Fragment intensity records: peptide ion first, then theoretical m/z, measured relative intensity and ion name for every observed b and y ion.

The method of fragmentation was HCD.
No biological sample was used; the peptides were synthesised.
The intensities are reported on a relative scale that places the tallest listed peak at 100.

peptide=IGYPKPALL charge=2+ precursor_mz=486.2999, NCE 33
858.51 | 35 [y8]
840.50 | 16 [b8]
801.49 | 12 [y7]
727.41 | 30 [b7]
638.42 | 100 [y6]
559.32 | 1 [b5]
541.37 | 14 [y5]
431.23 | 2 [b4]
413.28 | 95 [y4]
401.25 | 3 [y7++]
364.21 | 1 [b7++]
334.18 | 9 [b3]
319.72 | 8 [y6++]
316.22 | 2 [y3]
245.19 | 17 [y2]
171.11 | 23 [b2]
132.10 | 34 [y1]

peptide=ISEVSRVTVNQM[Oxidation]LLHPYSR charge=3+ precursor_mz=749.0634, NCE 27
1586.86 | 9 [b14]
1085.59 | 18 [b10]
1066.55 | 18 [y18++]
1023.03 | 9 [y17++]
971.55 | 18 [b9]
885.49 | 27 [y7]
862.46 | 18 [b15++]
772.41 | 36 [y6]
680.85 | 27 [b12++]
659.33 | 64 [y5]
607.33 | 18 [b11++]
522.27 | 100 [y4]
330.17 | 27 [b3]
175.12 | 9 [y1]

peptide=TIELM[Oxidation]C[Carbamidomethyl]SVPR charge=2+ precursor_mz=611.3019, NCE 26
1007.46 | 100 [y8]
950.43 | 3 [b8]
878.42 | 38 [y7]
765.34 | 33 [y6]
618.30 | 26 [y5]
604.30 | 3 [b5]
560.78 | 7 [y9++]
504.24 | 12 [y8++]
458.27 | 11 [y4]
457.27 | 6 [b4]
439.71 | 5 [y7++]
383.17 | 7 [y6++]
371.24 | 8 [y3]
344.18 | 22 [b3]
272.17 | 61 [y2]
215.14 | 47 [b2]
175.12 | 5 [y1]

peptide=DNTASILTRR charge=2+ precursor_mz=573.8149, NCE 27
972.51 | 2 [b9]
745.47 | 1 [y6]
516.30 | 100 [y9++]
459.28 | 2 [y8++]
408.76 | 1 [y7++]
331.12 | 2 [b3]
230.08 | 1 [b2]
175.12 | 5 [y1]

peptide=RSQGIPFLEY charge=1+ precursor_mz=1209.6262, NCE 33
1028.55 | 100 [b9]
966.49 | 4 [y8]
899.51 | 16 [b8]
786.43 | 14 [b7]
781.41 | 4 [y6]
668.33 | 99 [y5]
542.30 | 47 [b5]
429.22 | 22 [b4]
424.21 | 13 [y3]
372.20 | 20 [b3]
311.12 | 4 [y2]
244.14 | 12 [b2]

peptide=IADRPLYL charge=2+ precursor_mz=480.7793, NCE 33
847.47 | 100 [y7]
829.46 | 26 [b7]
776.43 | 52 [y6]
666.39 | 58 [b6]
661.40 | 14 [y5]
553.31 | 8 [b5]
505.30 | 4 [y4]
456.26 | 12 [b4]
415.23 | 1 [b7++]
333.70 | 3 [b6++]
295.17 | 15 [y2]
277.16 | 4 [b5++]
185.13 | 11 [b2]
132.10 | 22 [y1]

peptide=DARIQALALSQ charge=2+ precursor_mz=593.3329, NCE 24
1039.59 | 37 [b10]
952.56 | 82 [b9]
839.47 | 54 [b8]
768.44 | 29 [b7]
655.35 | 8 [b6]
602.35 | 4 [y6]
584.32 | 32 [b5]
531.31 | 3 [y5]
520.30 | 16 [b10++]
476.78 | 13 [b9++]
456.26 | 2 [b4]
420.24 | 22 [b8++]
418.23 | 14 [y4]
384.72 | 3 [b7++]
347.19 | 20 [y3]
343.17 | 2 [b3]
234.11 | 100 [y2]
147.08 | 46 [y1]

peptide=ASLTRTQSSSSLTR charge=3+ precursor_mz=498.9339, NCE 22
845.45 | 1 [b8]
758.42 | 3 [b7]
737.38 | 11 [y7]
712.38 | 32 [y13++]
668.86 | 100 [y12++]
660.84 | 3 [b13++]
650.35 | 9 [y6]
612.32 | 75 [y11++]
563.31 | 14 [y5]
561.80 | 11 [y10++]
529.31 | 2 [b5]
483.75 | 2 [y9++]
476.28 | 9 [y4]
466.74 | 3 [b9++]
423.23 | 4 [b8++]
389.25 | 4 [y3]
379.71 | 5 [b7++]
373.21 | 1 [b4]
369.19 | 2 [y7++]
325.68 | 2 [y6++]
282.16 | 2 [y5++]
276.17 | 2 [y2]
272.16 | 1 [b3]
159.08 | 23 [b2]

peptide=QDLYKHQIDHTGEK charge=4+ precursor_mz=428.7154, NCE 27
927.45 | 8 [y8]
799.39 | 16 [y7]
785.39 | 4 [b6]
686.31 | 28 [y6]
678.34 | 36 [y11++]
596.81 | 32 [y10++]
571.28 | 28 [y5]
532.76 | 96 [y9++]
528.60 | 52 [y13+++]
522.58 | 44 [b13+++]
490.26 | 56 [y12+++]
464.23 | 16 [y8++]
452.56 | 100 [y11+++]
434.22 | 100 [y4]
426.88 | 4 [b10+++]
400.20 | 20 [y7++]
398.21 | 32 [y10+++]
393.20 | 24 [b6++]
357.18 | 12 [b3]
355.51 | 56 [y9+++]
343.66 | 12 [y6++]
333.18 | 72 [y3]
286.15 | 32 [y5++]
276.16 | 8 [y2]
244.09 | 12 [b2]
217.62 | 24 [y4++]
147.11 | 48 [y1]

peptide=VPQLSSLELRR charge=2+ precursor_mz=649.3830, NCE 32
1198.69 | 1 [y10]
1123.65 | 11 [b10]
1101.64 | 5 [y9]
973.58 | 7 [y8]
860.49 | 10 [y7]
854.46 | 3 [b8]
773.46 | 5 [y6]
612.34 | 1 [b6]
599.85 | 100 [y10++]
573.35 | 2 [y4]
551.32 | 11 [y9++]
525.30 | 2 [b5]
487.29 | 4 [y8++]
444.30 | 9 [y3]
438.27 | 5 [b4]
430.75 | 1 [y7++]
325.19 | 6 [b3]
197.13 | 7 [b2]
175.12 | 25 [y1]

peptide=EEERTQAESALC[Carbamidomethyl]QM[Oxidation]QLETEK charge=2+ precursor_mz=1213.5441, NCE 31
1453.67 | 4 [y12]
1404.61 | 6 [b12]
1295.60 | 4 [y10]
1244.58 | 13 [b11]
1182.51 | 100 [y9]
1131.49 | 8 [b10]
1084.50 | 8 [y18++]
1060.45 | 6 [b9]
1019.98 | 4 [y17++]
973.42 | 15 [b8]
894.42 | 4 [y7]
844.38 | 6 [b7]
773.34 | 6 [b6]
747.39 | 4 [y6]
619.33 | 10 [y5]
544.24 | 4 [b4]
506.25 | 13 [y4]
377.20 | 23 [y3]
276.16 | 6 [y2]
147.11 | 4 [y1]

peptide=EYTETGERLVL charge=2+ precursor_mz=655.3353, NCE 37
1180.62 | 3 [y10]
1178.57 | 2 [b10]
1079.50 | 4 [b9]
1017.56 | 80 [y9]
966.42 | 11 [b8]
916.51 | 48 [y8]
787.47 | 100 [y7]
686.42 | 64 [y6]
629.40 | 9 [y5]
500.36 | 15 [y4]
394.16 | 4 [b3]
293.11 | 17 [b2]
231.17 | 5 [y2]
132.10 | 14 [y1]